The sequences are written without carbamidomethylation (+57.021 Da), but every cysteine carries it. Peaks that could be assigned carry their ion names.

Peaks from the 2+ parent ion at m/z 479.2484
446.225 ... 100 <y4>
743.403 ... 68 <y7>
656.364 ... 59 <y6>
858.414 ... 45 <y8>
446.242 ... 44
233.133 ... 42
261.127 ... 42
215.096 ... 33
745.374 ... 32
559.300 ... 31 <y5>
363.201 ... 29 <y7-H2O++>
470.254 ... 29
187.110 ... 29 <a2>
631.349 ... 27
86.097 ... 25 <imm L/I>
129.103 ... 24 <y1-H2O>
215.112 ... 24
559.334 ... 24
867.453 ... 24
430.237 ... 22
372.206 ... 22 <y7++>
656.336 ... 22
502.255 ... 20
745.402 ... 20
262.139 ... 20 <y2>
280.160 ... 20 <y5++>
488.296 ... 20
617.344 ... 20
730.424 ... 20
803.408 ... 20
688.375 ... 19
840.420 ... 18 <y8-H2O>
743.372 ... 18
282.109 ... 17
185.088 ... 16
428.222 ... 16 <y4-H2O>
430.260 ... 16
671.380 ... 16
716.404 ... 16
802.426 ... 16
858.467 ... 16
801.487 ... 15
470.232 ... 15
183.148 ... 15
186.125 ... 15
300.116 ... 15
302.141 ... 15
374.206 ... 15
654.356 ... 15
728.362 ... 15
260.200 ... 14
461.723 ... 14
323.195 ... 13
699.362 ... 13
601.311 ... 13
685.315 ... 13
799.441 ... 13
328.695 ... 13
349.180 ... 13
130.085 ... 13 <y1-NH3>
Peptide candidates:
- VDSPLPSDK - confident
Chemical formula: C41H68N10O16
Bond coverage: 6 of 8
Protein: Transmembrane protein 115 (TMEM115, Q12893)
Organism: Homo sapiens
Measured neutral mass: 956.482 Da

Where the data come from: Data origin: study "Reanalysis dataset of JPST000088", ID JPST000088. The analysed material came from Homo sapiens. Raw data were re-searched with three search engines and a combined score under target-decoy FDR control. Runs are repeated analyses of the same fibroblast line, with no experimental groups. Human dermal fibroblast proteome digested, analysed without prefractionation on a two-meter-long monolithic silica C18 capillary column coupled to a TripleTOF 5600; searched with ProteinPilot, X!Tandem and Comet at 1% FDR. Proteolysis was carried out with trypsin. The mass spectrometer was TripleTOF 5600.